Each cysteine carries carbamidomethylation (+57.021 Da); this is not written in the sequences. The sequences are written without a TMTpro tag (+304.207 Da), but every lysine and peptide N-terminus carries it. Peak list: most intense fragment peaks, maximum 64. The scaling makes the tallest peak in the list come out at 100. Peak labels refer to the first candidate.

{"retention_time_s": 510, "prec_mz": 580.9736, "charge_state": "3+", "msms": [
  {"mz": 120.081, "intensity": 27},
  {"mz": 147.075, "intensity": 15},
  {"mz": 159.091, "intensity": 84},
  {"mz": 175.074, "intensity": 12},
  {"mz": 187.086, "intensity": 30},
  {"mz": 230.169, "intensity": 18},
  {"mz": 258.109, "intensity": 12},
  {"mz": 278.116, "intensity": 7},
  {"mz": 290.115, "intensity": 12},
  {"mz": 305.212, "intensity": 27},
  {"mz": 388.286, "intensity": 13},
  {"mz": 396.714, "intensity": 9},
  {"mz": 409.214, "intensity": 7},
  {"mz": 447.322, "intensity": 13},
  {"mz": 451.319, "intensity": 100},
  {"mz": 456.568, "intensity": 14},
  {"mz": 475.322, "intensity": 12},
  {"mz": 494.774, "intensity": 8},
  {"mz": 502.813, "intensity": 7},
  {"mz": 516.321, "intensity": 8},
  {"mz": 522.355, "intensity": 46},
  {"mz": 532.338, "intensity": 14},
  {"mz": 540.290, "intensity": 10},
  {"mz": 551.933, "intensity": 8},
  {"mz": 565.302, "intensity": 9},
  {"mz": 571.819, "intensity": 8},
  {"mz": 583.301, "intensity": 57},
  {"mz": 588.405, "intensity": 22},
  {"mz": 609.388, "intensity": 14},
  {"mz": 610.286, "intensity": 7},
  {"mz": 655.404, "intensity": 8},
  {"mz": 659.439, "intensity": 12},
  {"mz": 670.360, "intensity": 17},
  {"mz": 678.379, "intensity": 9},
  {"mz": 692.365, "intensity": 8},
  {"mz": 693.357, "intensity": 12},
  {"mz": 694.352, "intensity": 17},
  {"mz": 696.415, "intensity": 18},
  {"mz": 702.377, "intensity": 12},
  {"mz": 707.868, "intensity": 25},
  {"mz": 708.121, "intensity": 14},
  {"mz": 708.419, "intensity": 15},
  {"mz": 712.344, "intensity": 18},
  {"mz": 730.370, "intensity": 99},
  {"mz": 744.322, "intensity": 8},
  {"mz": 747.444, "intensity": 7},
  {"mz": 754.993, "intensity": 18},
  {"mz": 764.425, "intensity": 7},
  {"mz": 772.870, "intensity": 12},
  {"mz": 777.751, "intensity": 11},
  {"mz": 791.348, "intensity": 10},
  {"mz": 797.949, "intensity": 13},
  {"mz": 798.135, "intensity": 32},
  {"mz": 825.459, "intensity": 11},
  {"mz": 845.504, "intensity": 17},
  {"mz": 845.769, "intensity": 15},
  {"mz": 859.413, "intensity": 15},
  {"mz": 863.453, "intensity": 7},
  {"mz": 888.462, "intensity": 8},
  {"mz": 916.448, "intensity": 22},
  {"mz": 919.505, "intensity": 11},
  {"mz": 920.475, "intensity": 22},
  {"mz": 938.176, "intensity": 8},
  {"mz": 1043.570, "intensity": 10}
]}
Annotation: 451.319 y1 | 522.355 y2 | 609.388 y3 | 696.415 y4 | 825.459 y5 | 583.301 b2 | 730.370 b3 | 916.448 b4 | 702.377 a3 | 120.081 imm(F) | 159.091 imm(W) | 305.212 whole tag
Rank 1: YDFWESSAK
Posterior probability: 99%
Formula: C69[13C]14H119N13[15N]4O23
Monoisotopic mass: 1739.9016 Da
Precursor error: -1.5 ppm
Matched intensity: 44%
Cleavages seen: 7 of 8
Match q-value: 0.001
Source protein: Serine/threonine-protein kinase WNK2 (WNK2, Q9Y3S1)
Position in protein: 258-266
Organism: Homo sapiens
Measured neutral mass: 1739.899 Da
Cleavage: one end was not made by the enzyme

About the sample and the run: Material from Homo sapiens was analysed. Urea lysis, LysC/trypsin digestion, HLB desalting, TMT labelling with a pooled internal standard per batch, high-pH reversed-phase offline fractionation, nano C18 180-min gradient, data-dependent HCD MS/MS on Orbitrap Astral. Sample details: run type: fraction series; material: spinal cord tissue; extract: high-pH reversed-phase peptide fraction; fraction: 87. Proteins were proteolysed with trypsin. Instrument: Orbitrap Astral; fragmentation: HCD.